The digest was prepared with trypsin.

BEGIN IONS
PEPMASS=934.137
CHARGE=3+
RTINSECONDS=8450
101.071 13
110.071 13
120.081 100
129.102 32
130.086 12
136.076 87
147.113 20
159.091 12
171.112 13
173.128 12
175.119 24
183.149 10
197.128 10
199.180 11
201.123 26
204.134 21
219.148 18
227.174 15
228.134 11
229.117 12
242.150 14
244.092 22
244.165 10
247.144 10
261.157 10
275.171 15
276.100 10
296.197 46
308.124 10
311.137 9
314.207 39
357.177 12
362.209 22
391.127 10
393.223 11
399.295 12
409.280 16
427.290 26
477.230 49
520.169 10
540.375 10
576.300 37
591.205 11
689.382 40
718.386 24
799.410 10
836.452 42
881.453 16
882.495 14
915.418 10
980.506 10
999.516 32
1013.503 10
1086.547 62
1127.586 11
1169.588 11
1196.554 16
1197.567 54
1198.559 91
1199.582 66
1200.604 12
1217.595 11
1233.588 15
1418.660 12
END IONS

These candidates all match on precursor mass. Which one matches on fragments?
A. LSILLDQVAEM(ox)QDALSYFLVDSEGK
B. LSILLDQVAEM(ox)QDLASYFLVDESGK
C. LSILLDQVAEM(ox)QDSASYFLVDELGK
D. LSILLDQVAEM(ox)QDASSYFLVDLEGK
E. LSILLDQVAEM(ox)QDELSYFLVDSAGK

Which one? E, LSILLDQVAEM(ox)QDELSYFLVDSAGK.

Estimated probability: 99%
Matched peaks: 147.11 (y1), 204.13 (y2), 275.17 (y3), 477.23 (y5), 576.30 (y6), 689.38 (y7), 836.45 (y8), 999.52 (y9), 1086.55 (y10), 201.12 (b2), 314.21 (b3), 427.29 (b4), 540.38 (b5), 129.10 (y1-H2O), 130.09 (y1-NH3), 915.42 (y16-H2O++), 296.20 (b3-H2O), 409.28 (b4-H2O), 173.13 (a2), 399.30 (a4), 171.11 (int(VA)), 199.18 (int(IL-CO)), 227.17 (int(IL)), 228.13 (int(QV)), 229.12 (int(LD)), 244.09 (int(DQ)), 261.16 (int(FL)), 276.10 (int(M(ox)Q)), 311.14 (int(YF)), 357.18 (int(LDQ)), 391.13 (int(M(ox)QD)), 520.17 (int(EM(ox)QD)), 101.07 (imm Q), 120.08 (imm F), 136.08 (imm Y)